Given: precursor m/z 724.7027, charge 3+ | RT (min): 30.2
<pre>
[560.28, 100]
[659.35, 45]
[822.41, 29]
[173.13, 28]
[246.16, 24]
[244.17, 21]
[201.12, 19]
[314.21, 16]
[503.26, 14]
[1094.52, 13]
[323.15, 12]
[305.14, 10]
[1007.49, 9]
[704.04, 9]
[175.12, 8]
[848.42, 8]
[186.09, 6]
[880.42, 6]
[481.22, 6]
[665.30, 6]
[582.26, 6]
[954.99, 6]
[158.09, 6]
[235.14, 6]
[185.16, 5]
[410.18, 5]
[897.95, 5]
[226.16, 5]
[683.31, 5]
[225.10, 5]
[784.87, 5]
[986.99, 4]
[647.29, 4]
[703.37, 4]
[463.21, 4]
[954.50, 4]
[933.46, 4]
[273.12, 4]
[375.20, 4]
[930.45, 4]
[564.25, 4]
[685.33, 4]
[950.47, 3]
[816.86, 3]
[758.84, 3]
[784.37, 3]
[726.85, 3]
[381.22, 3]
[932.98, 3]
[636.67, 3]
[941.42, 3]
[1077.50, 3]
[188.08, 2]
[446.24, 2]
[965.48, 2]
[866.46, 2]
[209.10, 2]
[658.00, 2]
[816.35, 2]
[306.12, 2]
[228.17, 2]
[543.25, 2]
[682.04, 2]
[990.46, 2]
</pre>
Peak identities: y2 +PK 244.17 | y3 +H 381.22 | y7 941.42 | y14++ 880.42 | y16+++ +LV 658.00 | b2 +SI 201.12 | b3 +L 314.21 | y2-H2O 226.16 | y14-CH4SO++ 848.42 | a2 173.13 | precursor-CH4SO+++ 703.37
Hits:
  SILVKDTQAM[Oxidation]KEM[Oxidation]HFHPK (prob. 0.90)
PTMs: oxidation on M10 and oxidation on M13
Calculated mass: 2171.0867 Da
Share of listed intensity explained: 21%
Cleavages seen: 6 of 17
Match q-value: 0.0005
From protein: Pyruvate carboxylase, mitochondrial (PC, P11498)
Location: 1086-1103
Species: Homo sapiens
Measured neutral mass: 2171.086 Da
Residues whose order the peaks leave open: S1-I2, K5-K11, E12-F15, P17-K18

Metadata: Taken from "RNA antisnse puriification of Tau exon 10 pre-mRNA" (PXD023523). The specimen is from Homo sapiens. Protein digestion was performed with trypsin. Instrument = Q Exactive HF; fragmentation = HCD.